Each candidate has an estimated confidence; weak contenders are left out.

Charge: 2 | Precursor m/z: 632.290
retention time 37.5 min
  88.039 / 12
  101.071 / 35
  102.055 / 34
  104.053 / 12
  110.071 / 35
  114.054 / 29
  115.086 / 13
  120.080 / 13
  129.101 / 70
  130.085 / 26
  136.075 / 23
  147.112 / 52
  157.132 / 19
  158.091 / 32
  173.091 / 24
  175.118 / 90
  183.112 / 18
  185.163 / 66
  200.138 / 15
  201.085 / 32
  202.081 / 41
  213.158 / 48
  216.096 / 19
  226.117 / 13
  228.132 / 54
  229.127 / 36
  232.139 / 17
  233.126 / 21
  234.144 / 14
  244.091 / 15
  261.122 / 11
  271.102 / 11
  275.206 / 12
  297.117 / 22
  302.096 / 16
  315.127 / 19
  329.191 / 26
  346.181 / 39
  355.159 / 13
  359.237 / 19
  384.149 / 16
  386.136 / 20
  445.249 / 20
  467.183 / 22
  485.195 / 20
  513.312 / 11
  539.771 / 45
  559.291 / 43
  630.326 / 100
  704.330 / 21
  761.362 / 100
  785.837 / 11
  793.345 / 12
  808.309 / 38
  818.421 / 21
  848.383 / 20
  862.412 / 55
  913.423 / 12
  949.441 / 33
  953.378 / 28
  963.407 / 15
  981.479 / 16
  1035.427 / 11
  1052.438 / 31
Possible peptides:
1. [+42.0106]-ASNSTMANVNGR (firm)
Modifications: acetylation on the N-terminus
Formula: C48H82N18O20S
Calculated monoisotopic mass: 1262.5673 Da
Protein: Adenylosuccinate synthetase (adssl, A0A671TQW3)
Residues: 2-13
Species: Sparus aurata
Order not fixed by the main ion series: none
Ion assignments:
* 175.12 = y1 +R
* 232.14 = y2 +G
* 346.18 = y3 +N
* 445.25 = y4 +V
* 559.29 = y5 +N
* 630.33 = y6 +A
* 761.36 = y7 +M
* 862.41 = y8 +T
* 949.44 = y9 +S
* 114.05 = b1 +[+42.0106]-A
* 201.09 = b2 +S
* 315.13 = b3 +N
* 158.09 = y1-NH3
* 297.12 = b3-H2O
* 384.15 = b4-H2O
* 485.20 = b5-H2O
* 173.09 = a2
* 104.05 = M immonium

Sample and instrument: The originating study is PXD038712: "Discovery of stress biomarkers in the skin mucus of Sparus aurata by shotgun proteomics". The sample is from Sparus aurata. The sample: material: skin mucus; treatment: hypoxia. Digested with trypsin. Acquisition instrument: Q Exactive.